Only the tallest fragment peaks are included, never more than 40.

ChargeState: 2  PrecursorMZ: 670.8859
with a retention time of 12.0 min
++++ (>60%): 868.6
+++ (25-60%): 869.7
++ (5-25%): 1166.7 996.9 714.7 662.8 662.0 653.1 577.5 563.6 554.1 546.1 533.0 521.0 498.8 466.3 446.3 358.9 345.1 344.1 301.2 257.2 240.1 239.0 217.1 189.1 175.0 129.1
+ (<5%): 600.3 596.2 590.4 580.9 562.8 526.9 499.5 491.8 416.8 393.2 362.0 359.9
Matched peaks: 175.0 y1, 189.1 a2, 217.1 b2, 345.1 b3, 498.8 y10++, 562.8 y11++, 662.0 precursor-H2O++, 714.7 y7, 868.6 y9, 869.7 y9 iso1, 1166.7 b12
Top hit: SEQKPGGLLAGKR
Confidence: confident, 99%
Matched intensity: 48%
Backbone bonds with an ion: 5 of 12
Organism: Methylorubrum extorquens
Order taken from the database: S1-E2, P5-G6, G7-K12

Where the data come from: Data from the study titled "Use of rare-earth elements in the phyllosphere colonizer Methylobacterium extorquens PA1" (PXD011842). Derived from Methylorubrum extorquens PA1. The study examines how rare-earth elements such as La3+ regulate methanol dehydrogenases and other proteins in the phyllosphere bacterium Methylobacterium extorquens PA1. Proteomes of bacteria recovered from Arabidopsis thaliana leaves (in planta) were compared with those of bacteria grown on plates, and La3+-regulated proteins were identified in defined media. Conditions of this sample: strain: PA1; material: bacterial cells. The digest was prepared with trypsin. The spectra come from Orbitrap Fusion, and fragmentation was by HCD. Low-resolution MS/MS; allow 0.5 m/z on fragment masses.